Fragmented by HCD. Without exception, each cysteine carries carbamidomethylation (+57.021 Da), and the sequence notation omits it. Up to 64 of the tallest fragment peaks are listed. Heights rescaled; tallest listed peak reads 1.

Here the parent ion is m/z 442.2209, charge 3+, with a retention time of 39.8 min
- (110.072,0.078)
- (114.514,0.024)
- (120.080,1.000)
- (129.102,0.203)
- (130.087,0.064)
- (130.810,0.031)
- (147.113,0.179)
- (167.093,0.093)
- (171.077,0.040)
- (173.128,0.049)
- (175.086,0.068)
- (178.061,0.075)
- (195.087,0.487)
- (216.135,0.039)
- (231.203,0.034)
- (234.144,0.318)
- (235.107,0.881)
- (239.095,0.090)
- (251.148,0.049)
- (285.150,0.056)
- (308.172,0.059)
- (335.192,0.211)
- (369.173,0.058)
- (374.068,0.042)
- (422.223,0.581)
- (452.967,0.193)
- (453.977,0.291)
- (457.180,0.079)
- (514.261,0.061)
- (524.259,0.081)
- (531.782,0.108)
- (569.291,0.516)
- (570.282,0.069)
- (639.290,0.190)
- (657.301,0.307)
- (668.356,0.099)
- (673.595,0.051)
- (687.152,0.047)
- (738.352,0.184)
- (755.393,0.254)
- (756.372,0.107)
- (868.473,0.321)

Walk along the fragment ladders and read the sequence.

The precursor at m/z 442.2209 with charge 3+ has a neutral mass of 1323.641 Da.

The y ladder begins at 19.018 (water plus a proton) and is read from the C-terminus:
y1 147.113: +128.095 = K
y2 234.144: +87.031 = S
y3 335.192: +101.048 = T
y4 422.223: +87.031 = S
y5 569.291: +147.068 = F
y6 668.356: +99.065 = V
y7 755.393: +87.037 = S
y8 868.473: +113.080 = L/I
Spacing between the final y ion and MH+: 456.18 = a gap, not read here

The b ladder begins at 1.007 (a proton) and is read from the N-terminus:
b? 457.180: +456.173 = a gap, not read here
b? 657.301: +200.121 = a gap that could be L/I + S, or T + V
b? 756.372: +99.071 = V

Result: [456.173 Da]LSVFSTSK, incomplete where a mass is shown. L stands for leucine or isoleucine, which have the same mass.

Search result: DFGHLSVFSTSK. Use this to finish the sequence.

DFGH weighs 456.176, for the gap of 456.173.
Its calculated mass is 1323.646 Da, and the precursor gives 1323.641.

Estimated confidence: 99%
Explained peaks:
110.072 → imm H
120.080 → imm F
129.102 → y1-H2O
130.087 → y1-NH3
147.113 → y1
167.093 → internal-GH-CO
195.087 → internal-GH
216.135 → y2-H2O
234.144 → y2
235.107 → a2
251.148 → internal-HL
285.150 → y5++
308.172 → internal-GHL
335.192 → y3
422.223 → y4
457.180 → b4
531.782 → y10++
569.291 → y5
639.290 → b6-H2O
657.301 → b6
668.356 → y6
738.352 → b7-H2O
755.393 → y7
756.372 → b7
868.473 → y8